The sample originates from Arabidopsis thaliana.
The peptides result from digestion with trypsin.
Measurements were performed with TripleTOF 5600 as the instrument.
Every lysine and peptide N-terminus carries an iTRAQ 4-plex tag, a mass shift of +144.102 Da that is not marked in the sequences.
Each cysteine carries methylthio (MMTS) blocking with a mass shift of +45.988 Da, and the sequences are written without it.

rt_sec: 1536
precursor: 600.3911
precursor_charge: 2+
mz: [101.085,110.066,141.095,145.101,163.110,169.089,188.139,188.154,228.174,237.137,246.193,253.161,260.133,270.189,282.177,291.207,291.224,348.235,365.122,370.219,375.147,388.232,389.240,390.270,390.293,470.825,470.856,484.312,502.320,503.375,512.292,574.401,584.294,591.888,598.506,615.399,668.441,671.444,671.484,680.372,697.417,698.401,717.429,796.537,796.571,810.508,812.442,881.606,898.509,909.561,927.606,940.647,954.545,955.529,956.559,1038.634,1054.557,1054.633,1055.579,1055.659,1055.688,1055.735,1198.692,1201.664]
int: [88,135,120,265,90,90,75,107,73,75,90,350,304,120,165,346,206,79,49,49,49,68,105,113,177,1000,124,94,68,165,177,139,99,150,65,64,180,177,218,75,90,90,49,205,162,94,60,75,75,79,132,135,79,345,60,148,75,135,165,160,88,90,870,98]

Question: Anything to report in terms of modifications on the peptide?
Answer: The answer is no.

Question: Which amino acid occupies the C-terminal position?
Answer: K, lysine.

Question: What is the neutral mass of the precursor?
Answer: Neutral mass: 1198.768 Da; formula: (m/z − 1.00728) × 2.

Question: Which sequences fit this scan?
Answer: {"DLRPALVK": 0.95}

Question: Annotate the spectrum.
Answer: 470.825 y7++ | 260.133 b1+ | 512.292 b3-NH3+ | 503.375 y3+ | 574.401 y4+ | 940.647 y7+ | 810.508 b6+ | 697.417 b5+ | 909.561 b7+ | 680.372 b5-NH3+

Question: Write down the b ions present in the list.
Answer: b1, b5, b6 and b7.

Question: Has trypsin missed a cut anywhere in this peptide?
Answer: Zero missed sites.